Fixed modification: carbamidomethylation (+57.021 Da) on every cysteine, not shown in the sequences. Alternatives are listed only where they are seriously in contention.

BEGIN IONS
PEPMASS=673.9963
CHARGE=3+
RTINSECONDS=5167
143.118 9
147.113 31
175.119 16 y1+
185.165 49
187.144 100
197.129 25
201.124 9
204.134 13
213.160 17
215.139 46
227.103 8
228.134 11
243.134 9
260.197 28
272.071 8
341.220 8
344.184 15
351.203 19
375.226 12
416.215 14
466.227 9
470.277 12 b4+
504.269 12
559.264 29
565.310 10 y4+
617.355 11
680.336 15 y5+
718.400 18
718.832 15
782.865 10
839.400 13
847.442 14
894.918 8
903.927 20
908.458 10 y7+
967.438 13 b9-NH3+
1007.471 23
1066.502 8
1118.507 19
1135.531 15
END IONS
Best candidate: RVVDVNGEDQDIDYLNR, probability 90%
Mods: none | Chemical formula: C84H134N26O32 | Source protein: Lamin-1 (lmn-1, Q21443) | Residues: 419-435 | Taxon: Caenorhabditis elegans | Order not fixed by the main ion series: R1-D4, V5-Q10, D11-I12, Y14-N16

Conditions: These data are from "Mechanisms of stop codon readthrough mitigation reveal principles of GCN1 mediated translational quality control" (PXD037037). The study covers Caenorhabditis elegans and Homo sapiens. Protease: trypsin. Setup: Q Exactive HF, HCD.